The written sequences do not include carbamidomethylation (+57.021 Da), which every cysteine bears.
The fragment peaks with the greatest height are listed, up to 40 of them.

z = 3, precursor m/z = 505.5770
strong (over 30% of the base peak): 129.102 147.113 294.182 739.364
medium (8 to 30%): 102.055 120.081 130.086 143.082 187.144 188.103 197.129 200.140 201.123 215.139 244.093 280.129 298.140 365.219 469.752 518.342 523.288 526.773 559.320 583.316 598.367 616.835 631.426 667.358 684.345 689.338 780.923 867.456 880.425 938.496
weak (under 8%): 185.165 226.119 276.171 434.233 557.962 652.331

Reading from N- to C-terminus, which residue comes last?
Lysine, written K.

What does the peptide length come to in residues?
14 residues.

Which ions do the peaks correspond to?
102.055 [imm. E] | 120.081 [imm. F] | 129.102 [y1-H2O] | 130.086 [y1-NH3] | 143.082 [internal AA] | 147.113 [y1] | 200.140 [internal AK] | 276.171 [y2-H2O] | 294.182 [y2] | 365.219 [y3] | 434.233 [y8++] | 469.752 [y9++] | 523.288 [y5] | 526.773 [y10++] | 583.316 [y11++] | 652.331 [y6] | 684.345 [y13++] | 739.364 [y7] | 867.456 [y8] | 938.496 [y9]

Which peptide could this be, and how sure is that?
{"M[Oxidation]SDLNAKSESAAFK": "very strong"}